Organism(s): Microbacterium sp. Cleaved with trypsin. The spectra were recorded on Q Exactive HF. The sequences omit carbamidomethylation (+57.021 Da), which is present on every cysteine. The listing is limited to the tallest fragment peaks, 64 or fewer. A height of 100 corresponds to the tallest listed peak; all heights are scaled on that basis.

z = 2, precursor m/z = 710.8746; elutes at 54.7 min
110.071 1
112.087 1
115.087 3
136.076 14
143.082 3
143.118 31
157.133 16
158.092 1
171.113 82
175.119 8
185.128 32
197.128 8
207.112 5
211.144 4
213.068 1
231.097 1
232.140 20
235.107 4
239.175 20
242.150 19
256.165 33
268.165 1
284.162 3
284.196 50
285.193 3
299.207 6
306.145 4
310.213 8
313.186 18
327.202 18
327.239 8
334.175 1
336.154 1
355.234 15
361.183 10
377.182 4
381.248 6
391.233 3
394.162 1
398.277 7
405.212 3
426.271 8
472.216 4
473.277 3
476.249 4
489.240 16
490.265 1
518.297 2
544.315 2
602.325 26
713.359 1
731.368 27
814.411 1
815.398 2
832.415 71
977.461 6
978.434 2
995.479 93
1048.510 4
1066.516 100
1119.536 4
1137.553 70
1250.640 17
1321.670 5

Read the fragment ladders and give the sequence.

The neutral mass is 1419.735 Da for the 2+ precursor at m/z 710.8746.

Starting from water plus a proton (19.018), the y series reads from the C-terminus:
y1 175.119: +156.101 = R
y2 232.140: +57.021 = G
y3 361.183: +129.043 = E
y4 489.240: +128.057 = Q
y5 602.325: +113.085 = L/I
y6 731.368: +129.043 = E
y7 832.415: +101.047 = T
y8 995.479: +163.064 = Y
y9 1066.516: +71.037 = A
y10 1137.553: +71.037 = A
y11 1250.640: +113.087 = L/I
y12 1321.670: +71.030 = A
Intact peptide (MH+) less the final y ion: 99.07 = V

For the b series, read from the N-terminus and start from a proton (1.007):
b2 171.113: +170.106 = a gap that could be A + V, or G + L/I
b3 284.196: +113.083 = L/I
b4 355.234: +71.038 = A
b5 426.271: +71.037 = A

We match the spectrum to VALAAYTEIQEGR, calculated mass 1419.736 Da. Caveat: nothing in these steps tells L from I.

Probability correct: 99%
Interpreted peaks: 112.087 (R-NH3 immonium), 115.087 (int AA-CO), 136.076 (Y immonium), 143.082 (int AA), 143.118 (a2), 157.133 (int AL-CO), 158.092 (y1-NH3), 171.113 (b2), 175.119 (y1), 185.128 (int AL), 207.112 (int AY-CO), 231.097 (int TE), 232.140 (y2), 235.107 (int AY), 242.150 (int IQ), 256.165 (int ALA), 284.196 (b3), 306.145 (int AAY), 327.202 (int ALAA), 327.239 (a4), 336.154 (int AYT), 355.234 (b4), 361.183 (y3), 394.162 (int YTE), 398.277 (a5), 426.271 (b5), 472.216 (y4-NH3), 489.240 (y4), 602.325 (y5), 713.359 (y6-H2O), 731.368 (y6), 814.411 (y7-H2O), 832.415 (y7), 977.461 (y8-H2O), 995.479 (y8), 1048.510 (y9-H2O), 1066.516 (y9), 1119.536 (y10-H2O), 1137.553 (y10), 1250.640 (y11), 1321.670 (y12)